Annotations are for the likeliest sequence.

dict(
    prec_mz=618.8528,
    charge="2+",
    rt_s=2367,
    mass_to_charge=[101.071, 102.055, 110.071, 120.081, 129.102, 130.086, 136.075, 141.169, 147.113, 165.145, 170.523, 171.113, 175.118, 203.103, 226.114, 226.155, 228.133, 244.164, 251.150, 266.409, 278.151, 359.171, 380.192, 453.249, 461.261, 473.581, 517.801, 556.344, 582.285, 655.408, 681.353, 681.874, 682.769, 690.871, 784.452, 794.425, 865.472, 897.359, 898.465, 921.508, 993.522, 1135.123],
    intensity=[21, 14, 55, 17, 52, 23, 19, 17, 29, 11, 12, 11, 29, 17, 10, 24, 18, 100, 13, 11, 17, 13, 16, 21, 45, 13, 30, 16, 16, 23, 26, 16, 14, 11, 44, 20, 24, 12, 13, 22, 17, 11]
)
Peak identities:
  244.164 y2
  110.071 H immonium
  129.102 y1-H2O
  461.261 y8^2
  784.452 y7
  517.801 y9^2
  147.113 y1
  681.353 b6
  226.155 y2-H2O
  865.472 b8
  655.408 y6
  130.086 y1-NH3
  921.508 y8
  453.249 b4
  101.071 Q immonium
  794.425 b7
  203.103 b2
  993.522 b9
  582.285 b5
  556.344 y5
  380.192 LHE internal
  102.055 E immonium
  251.150 LH internal
Candidate peptides:
  TTLHEVIAQPK (prob. 99%)
Precursor error: +3.0 ppm | Protein: Uncharacterized protein (AXG93_4225s1410, A0A176WRT5) | Taxon: Marchantia polymorpha | Residues whose order the peaks leave open: none

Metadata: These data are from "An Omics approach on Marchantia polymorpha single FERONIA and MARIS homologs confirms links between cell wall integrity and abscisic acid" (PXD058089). The sample was obtained from Marchantia polymorpha. Experimental condition: run type: fraction series; material: thallus with rhizoids; pooled conditions: Tak-1, Tak-2, Mpfer-1, Mpmri-1; extract: strong cation exchange fractionation; fraction: SCX fraction 8. Digestion of the proteins employed trypsin. Which instrument and fragmentation? Q Exactive Plus and HCD.